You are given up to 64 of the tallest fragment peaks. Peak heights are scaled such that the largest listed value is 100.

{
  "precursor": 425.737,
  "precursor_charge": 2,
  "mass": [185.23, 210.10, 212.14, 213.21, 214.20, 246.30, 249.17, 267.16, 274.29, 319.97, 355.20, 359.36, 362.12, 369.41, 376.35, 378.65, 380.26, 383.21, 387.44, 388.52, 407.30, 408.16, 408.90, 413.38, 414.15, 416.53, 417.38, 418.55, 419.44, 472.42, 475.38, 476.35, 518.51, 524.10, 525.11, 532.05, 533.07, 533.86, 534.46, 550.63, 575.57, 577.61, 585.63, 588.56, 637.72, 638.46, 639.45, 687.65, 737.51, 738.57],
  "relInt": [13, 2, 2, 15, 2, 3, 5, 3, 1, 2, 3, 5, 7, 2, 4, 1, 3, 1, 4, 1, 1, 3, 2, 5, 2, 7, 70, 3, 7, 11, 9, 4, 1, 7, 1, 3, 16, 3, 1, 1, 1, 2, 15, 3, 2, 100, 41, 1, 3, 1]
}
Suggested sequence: LVYVNDK
Probability correct: 75%
Interpreted peaks:
mz,ion
638.46,y5
737.51,y6
213.21,b2
185.23,a2
475.38,y4 or b4
639.45,y5 isotope
738.57,y6 isotope

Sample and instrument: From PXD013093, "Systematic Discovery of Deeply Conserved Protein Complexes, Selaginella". Taxonomy: Selaginella moellendorffii. Co-fractionation mass spectrometry of a native protein extract from the spike moss Selaginella moellendorffii to discover conserved protein complexes. One extract from green tissue was separated by size exclusion chromatography and by a triple-column ion exchange series, and each fraction was analysed by LC-MS/MS. Sample details: run type: fraction series; material: green tissue; extract: native protein extract, size exclusion chromatography; fraction: SEC fraction 26. The enzyme used for digestion was trypsin. The data come from Orbitrap Fusion Lumos. Fragment masses are of low resolution, good to about 0.5 m/z.